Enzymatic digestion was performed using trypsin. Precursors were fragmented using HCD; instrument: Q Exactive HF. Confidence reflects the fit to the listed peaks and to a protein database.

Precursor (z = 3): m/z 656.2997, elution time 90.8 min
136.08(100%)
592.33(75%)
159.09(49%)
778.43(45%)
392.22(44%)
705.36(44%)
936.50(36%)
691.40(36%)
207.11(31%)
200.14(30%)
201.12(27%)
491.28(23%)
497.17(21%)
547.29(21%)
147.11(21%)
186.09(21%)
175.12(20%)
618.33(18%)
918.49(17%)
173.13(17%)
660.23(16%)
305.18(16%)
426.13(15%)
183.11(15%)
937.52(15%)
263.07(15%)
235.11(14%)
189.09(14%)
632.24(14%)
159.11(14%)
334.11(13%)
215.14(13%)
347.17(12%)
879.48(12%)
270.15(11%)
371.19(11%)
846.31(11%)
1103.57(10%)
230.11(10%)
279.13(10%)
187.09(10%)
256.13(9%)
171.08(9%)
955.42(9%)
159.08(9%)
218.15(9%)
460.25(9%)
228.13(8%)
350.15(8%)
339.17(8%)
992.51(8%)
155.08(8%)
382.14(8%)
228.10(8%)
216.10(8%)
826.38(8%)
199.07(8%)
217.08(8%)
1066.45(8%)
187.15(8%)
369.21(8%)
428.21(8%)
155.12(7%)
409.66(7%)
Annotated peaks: 136.08 [imm(Y)]; 147.11 [y1]; 159.08 [internal-GT]; 159.09 [imm(W)]; 171.08 [internal-TS-H2O]; 186.09 [internal-GQ]; 189.09 [internal-TS]; 200.14 [y2-H2O]; 201.12 [y2-NH3]; 207.11 [a2]; 218.15 [y2]; 235.11 [b2]; 263.07 [internal-M[Oxidation]D]; 305.18 [y3]; 334.11 [internal-AM[Oxidation]D]; 350.15 [internal-YW]; 382.14 [b3]; 392.22 [y4]; 426.13 [internal-M[Oxidation]DY]; 491.28 [y5]; 497.17 [b4]; 592.33 [y6]; 632.24 [a5]; 660.23 [b5]; 691.40 [y7]; 778.43 [y8]; 846.31 [b6]; 879.48 [y9]; 918.49 [y10-H2O]; 936.50 [y10]; 1103.57 [y12-H2O]
Call: YAM[Oxidation]DYWGQGTSVTVSSAK
Conf.: 0.99
Elemental formula: C86H127N21O30S | Precursor error: -0.3 ppm | Intensity explained: 67% | Bonds covered: 15 of 17 | Cleavage: one end was not made by the enzyme